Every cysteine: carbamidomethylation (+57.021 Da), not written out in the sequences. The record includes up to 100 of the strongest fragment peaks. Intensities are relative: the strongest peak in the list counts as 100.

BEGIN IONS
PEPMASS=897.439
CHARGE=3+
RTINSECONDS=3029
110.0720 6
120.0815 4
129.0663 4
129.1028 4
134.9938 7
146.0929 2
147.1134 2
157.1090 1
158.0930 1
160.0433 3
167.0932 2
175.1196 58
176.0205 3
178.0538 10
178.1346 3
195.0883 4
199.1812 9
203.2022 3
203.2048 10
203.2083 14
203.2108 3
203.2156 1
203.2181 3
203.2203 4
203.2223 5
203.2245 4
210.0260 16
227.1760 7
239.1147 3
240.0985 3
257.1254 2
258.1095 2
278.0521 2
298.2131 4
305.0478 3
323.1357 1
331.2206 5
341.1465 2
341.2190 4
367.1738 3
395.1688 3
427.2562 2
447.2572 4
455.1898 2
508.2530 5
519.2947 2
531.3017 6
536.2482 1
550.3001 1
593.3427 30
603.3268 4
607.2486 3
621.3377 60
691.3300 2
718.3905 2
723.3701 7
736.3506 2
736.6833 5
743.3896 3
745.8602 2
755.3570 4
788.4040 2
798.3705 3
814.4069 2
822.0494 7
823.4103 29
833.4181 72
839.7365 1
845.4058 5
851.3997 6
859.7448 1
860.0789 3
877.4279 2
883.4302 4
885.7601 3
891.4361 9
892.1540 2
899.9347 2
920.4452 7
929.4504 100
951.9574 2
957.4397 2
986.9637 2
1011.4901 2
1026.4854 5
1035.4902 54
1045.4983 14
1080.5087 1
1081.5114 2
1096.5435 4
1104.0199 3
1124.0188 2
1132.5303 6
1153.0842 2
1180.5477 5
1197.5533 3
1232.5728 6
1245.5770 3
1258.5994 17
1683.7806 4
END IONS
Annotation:
175.1196 y1
331.2206 y2
531.3017 y4
788.4040 y6
723.3701 y11(2+)
823.4103 y13(2+)
929.4504 y15(2+)
986.9637 y16(2+)
1035.4902 y17(2+)
1104.0199 y18(2+)
1132.5303 y19(2+)
798.3705 y20(3+)
1232.5728 y21(2+)
822.0494 y21(3+)
859.7448 y22(3+)
227.1760 b2
298.2131 b3
427.2562 b4
621.3377 b6
718.3905 b7
833.4181 b8
1045.4983 b10
1245.5770 b12
951.9574 b17(2+)
1080.5087 b19(2+)
1180.5477 b21(2+)
1258.5994 b22(2+)
157.1090 y1-18
158.0930 y1-17
814.4069 y13-18(2+)
920.4452 y15-18(2+)
1026.4854 y17-18(2+)
1124.0188 y19-17(2+)
603.3268 b6-18
199.1812 a2
593.3427 a6
891.4361 prec-18(3+)
167.0932 internal GH-28
195.0883 internal GH
240.0985 internal EQ-18
258.1095 internal EQ
395.1688 internal AEGH
110.0720 H immonium
860.0789 y22(3+) M+1
Candidate: LLAEGHPDPDAELQRMEQEAERR (99%)
Formula: C111H180N36O40S
Monoisotopic mass: 2689.2878 Da
Matched intensity: 73%
Bonds covered: 14 of 22
From protein: RNA-binding protein 25 (RBM25, P49756)
Measured neutral mass: 2689.295 Da

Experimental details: The sample was obtained from Homo sapiens. The sample: strain: U2OS; material: cells; method: Q Exactive HF; fraction: F1. Proteolysis was carried out with trypsin. Fragmentation was carried out by HCD.